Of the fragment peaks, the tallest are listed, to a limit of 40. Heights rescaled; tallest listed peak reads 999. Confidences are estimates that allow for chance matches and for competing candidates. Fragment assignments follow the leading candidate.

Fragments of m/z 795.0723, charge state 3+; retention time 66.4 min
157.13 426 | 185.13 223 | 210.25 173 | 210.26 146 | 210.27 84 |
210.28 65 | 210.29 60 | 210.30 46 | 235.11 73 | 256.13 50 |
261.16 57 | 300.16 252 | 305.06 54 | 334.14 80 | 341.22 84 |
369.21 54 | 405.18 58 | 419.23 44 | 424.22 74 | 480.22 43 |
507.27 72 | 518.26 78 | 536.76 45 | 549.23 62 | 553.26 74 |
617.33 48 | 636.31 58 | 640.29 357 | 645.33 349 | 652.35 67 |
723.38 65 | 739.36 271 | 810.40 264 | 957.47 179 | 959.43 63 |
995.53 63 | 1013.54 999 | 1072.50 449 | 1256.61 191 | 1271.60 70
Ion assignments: 645.33 = y6 | 1013.54 = y10 | 507.27 = y10++ | 549.23 = b5 | 959.43 = b9 | 1271.60 = b12 +LQA | 995.53 = y10-H2O | 256.13 = internal-PTG | 369.21 = internal-AVPT | 652.35 = internal-PQQGLQ
Ranking:
* VTTSC[Carbamidomethyl]PQQGLQAVPTGIPASSQR | 90%
Theoretical neutral mass: 2382.1962 Da | Precursor mass error: -0.5 ppm | Bonds covered: 5 of 22 | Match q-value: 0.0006 | From protein: Reticulon-4 receptor (Rtn4r, Q99PI8) | Protein positions: 39-61 | Taxon: Mus musculus | Measured neutral mass: 2382.195 Da | Order not fixed by the main ion series: V1-C5, P6-G9, L10-A12, P14-I17, P18-R23

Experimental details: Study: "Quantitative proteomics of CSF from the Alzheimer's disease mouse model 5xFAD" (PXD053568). Sample origin: Mus musculus. Conditions of this sample: material: cerebrospinal fluid. Digested with trypsin. The peptide ions were fragmented by HCD; the mass spectrometer was Q Exactive HF.